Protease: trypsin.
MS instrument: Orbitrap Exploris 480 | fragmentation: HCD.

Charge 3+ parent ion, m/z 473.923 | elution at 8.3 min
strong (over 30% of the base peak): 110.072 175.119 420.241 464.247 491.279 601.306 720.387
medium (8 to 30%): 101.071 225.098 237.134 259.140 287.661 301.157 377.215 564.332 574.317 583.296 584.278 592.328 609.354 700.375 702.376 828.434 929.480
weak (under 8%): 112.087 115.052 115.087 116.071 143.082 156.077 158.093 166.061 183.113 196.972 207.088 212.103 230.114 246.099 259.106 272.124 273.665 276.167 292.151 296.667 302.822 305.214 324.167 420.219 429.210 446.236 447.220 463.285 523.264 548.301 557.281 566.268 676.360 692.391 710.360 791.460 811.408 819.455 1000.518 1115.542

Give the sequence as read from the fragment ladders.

Since the precursor at m/z 473.923 has charge 3+, its neutral mass is 1418.747 Da.

The y series goes from the C-terminus, and its starting value is water plus a proton (19.018):
y1 175.119: +156.101 = R
y2 276.167: +101.048 = T
y3 377.215: +101.048 = T
y4 464.247: +87.032 = S
y5 601.306: +137.059 = H
y6 700.375: +99.069 = V
y7 828.434: +128.059 = Q
y8 929.480: +101.046 = T
y9 1000.518: +71.038 = A
Gap between the last y ion and the whole peptide (MH+): 419.24 = D with the terminal +304.21

Stepping through the b ions from the N-terminus, beginning from a proton (1.007):
b1 420.241: +419.234 = D with the terminal +304.21
b2 491.279: +71.038 = A
b3 592.328: +101.049 = T
b4 720.387: +128.059 = Q
b5 819.455: +99.068 = V

The sequence assigned to this spectrum is (+304.21)-DATQVHSTTR, and its computed mass is 1418.744 Da.

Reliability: firm
Annotated peaks:
175.119 y1 +R
276.167 y2 +T
377.215 y3 +T
464.247 y4 +S
601.306 y5 +H
301.157 y5^2
700.375 y6 +V
828.434 y7 +Q
929.480 y8 +T
1000.518 y9 +A
420.241 b1 +(+304.21)-D
491.279 b2 +A
592.328 b3 +T
720.387 b4 +Q
819.455 b5 +V
158.093 y1-17
259.140 y2-17
446.236 y4-18
447.220 y4-17
583.296 y5-18
584.278 y5-17
292.151 y5-18^2
811.408 y7-17
574.317 b3-18
702.376 b4-18
463.285 a2
564.332 a3
692.391 a4
791.460 a5
207.088 int(HS-18)
212.103 int(TQ-18)
225.098 int(HS)
230.114 int(TQ)
237.134 int(VH)
324.167 int(VHS)
101.071 immonium Q
110.072 immonium H
112.087 immonium R-17
305.214 intact tag